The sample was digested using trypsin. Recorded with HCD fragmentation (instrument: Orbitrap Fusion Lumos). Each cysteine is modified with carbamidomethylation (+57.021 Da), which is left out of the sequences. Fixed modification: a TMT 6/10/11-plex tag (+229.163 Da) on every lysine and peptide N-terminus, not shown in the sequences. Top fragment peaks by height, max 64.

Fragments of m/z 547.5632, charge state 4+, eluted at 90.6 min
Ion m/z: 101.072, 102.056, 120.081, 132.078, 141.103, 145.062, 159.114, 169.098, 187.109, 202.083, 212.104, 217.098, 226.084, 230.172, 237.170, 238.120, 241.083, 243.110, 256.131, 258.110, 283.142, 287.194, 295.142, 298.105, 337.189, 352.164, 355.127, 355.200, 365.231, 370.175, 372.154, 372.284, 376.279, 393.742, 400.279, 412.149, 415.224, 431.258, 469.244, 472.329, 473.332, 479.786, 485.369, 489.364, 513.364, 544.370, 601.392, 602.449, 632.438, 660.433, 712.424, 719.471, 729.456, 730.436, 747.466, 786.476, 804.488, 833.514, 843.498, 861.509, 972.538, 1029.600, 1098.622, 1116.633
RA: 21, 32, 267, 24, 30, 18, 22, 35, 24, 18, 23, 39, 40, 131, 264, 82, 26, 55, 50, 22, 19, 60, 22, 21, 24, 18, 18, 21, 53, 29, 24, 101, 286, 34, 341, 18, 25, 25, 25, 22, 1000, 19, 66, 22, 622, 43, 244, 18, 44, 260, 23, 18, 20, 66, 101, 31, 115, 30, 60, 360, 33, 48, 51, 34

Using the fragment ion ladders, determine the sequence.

Since the precursor at m/z 547.5632 has charge 4+, its neutral mass is 2186.224 Da.

y ladder as read from the C-terminus, with water plus a proton (19.018) as the base:
y1 376.279: +357.261 = K(+229.16)
y2 473.332: +97.053 = P
y3 544.370: +71.038 = A
y4 601.392: +57.022 = G
y5 730.436: +129.044 = E
y7 972.538: +242.102 = a gap that may be N + Q (this step gives no order)
Gap from the last y ion to MH+: 1214.69 = a gap (residues unknown)

b ions in order from the N-terminus, measured from a proton (1.007):
b1 287.194: +286.187 = G with the terminal +229.16
b2 400.279: +113.085 = L/I
b3 513.364: +113.085 = L/I
b4 660.433: +147.069 = F
b5 747.466: +87.033 = S
b6 804.488: +57.022 = G
b7 861.509: +57.021 = G
b9 1029.600: +168.091 = a gap that may be A + P (this step gives no order)
b10 1116.633: +87.033 = S

From b 1116.633, y 972.538 and the neutral mass: 99.07 = V

Sequence with mass gaps: GLLFSGG{168.091}SV{242.102}EGAPK. Leu and Ile weigh the same, so both are written L.

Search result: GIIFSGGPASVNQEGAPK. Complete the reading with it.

168.091 = PA (calculated 168.090)
242.102 = NQ (calculated 242.102)
Total: 2186.210 Da calculated, 2186.224 Da from the precursor.

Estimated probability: 0.99
Ions assigned: imm(Q) 101.072, imm(E) 102.056, imm(F) 120.081, internal PA-CO 141.103, internal SG 145.062, internal SV-CO 159.114, internal PA 169.098, internal SV 187.109, internal SGG 202.083, internal GGP 212.104, whole tag 230.172, y_2++ 237.170, internal PAS-H2O 238.120, internal NQ 243.110, internal PAS 256.131, internal QE 258.110, internal GGPA 283.142, b_1 287.194, internal PASV 355.200, internal NQE 372.154, a_2 372.284, y_1 376.279, b_2 400.279, internal PASVN 469.244, y_2 473.332, a_3 485.369, b_3 513.364, y_3 544.370, y_4 601.392, a_4 632.438, b_4 660.433, y_5-H2O 712.424, a_5 719.471, b_5-H2O 729.456, y_5 730.436, b_5 747.466, b_6-H2O 786.476, b_6 804.488, a_7 833.514, b_7-H2O 843.498, b_7 861.509, y_7 972.538, b_9 1029.600, b_10-H2O 1098.622, b_10 1116.633